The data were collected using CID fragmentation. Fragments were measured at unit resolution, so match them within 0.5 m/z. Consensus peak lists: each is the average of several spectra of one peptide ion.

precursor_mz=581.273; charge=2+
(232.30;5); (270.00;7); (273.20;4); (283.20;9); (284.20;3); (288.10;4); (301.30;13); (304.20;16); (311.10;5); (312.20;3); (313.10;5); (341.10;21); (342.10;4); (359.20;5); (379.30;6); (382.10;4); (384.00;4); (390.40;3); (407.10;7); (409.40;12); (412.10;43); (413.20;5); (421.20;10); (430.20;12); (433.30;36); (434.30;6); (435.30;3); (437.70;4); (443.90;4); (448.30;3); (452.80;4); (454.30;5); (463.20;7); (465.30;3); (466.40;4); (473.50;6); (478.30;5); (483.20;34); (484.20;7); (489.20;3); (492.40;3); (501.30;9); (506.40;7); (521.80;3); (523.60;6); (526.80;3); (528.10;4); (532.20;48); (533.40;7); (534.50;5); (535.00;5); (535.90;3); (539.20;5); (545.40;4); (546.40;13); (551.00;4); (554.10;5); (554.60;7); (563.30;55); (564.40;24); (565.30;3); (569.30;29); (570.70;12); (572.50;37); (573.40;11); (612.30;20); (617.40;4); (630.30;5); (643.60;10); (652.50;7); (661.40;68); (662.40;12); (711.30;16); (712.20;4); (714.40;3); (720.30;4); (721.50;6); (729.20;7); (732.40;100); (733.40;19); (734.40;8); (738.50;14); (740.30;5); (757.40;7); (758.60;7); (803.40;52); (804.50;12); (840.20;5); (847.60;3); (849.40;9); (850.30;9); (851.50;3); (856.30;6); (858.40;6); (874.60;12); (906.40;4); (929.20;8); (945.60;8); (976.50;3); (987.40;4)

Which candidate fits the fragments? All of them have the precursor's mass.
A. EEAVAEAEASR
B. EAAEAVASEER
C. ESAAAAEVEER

C; ESAAAAEVEER. Series b and y, matched ions: 4 for A, 5 for B and 18 for C.

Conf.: 99%
Fragment annotation:
288.10,b3
304.20,y2
341.10,b4-H2O
359.20,b4
430.20,b5
433.30,y3
434.30,y3 M+1
483.20,b6-H2O
484.20,b6-H2O M+1
501.30,b6
532.20,y4
572.50,parent-H2O²⁺
612.30,b7-H2O
630.30,b7
661.40,y5
662.40,y5 M+1
711.30,b8-H2O
712.20,b8-H2O M+1
714.40,y6-H2O
732.40,y6
733.40,y6 M+1
803.40,y7
804.50,y7 M+1
858.40,b9
874.60,y8
945.60,y9
987.40,b10